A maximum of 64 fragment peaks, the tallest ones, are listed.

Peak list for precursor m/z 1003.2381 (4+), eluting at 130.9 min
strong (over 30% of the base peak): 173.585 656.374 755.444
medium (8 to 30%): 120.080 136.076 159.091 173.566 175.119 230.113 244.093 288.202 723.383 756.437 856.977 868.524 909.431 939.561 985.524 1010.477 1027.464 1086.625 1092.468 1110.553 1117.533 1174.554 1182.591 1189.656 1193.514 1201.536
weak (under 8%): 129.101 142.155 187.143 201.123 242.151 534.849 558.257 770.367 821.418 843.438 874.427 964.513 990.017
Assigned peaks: F immonium at 120.080, W immonium at 159.091, y1 at 175.119, b2 at 230.113, int DQ at 244.093, y2 at 288.202, y6 at 656.374, y7 at 755.444, y8 at 868.524, y9 at 939.561, b10 at 1027.464, y10 at 1086.625, b11 at 1174.554
Match: TQPVEATDNAFWDQFWADTATSVQDVFALVPAAEIR (prob. 0.90)
Error: +1.6 ppm
Matched intensity: 49%
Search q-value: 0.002
Protein match: Protein HID1 (Hid1, Q8R1F6)
Position in protein: 21-56
Taxon: Mus musculus

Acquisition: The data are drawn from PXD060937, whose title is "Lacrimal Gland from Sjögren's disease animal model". The biological material was derived from Mus musculus. Conditions of this sample: material: lacrimal gland; strain: NOR/LtJ (NOD-derived); health: Sjögren's disease model (dry eye); time: 38 weeks of age; extract: urea lysate, S-Trap tryptic digest. The proteins had been digested by trypsin. Mass spectrometer Orbitrap Fusion ETD, fragmentation HCD.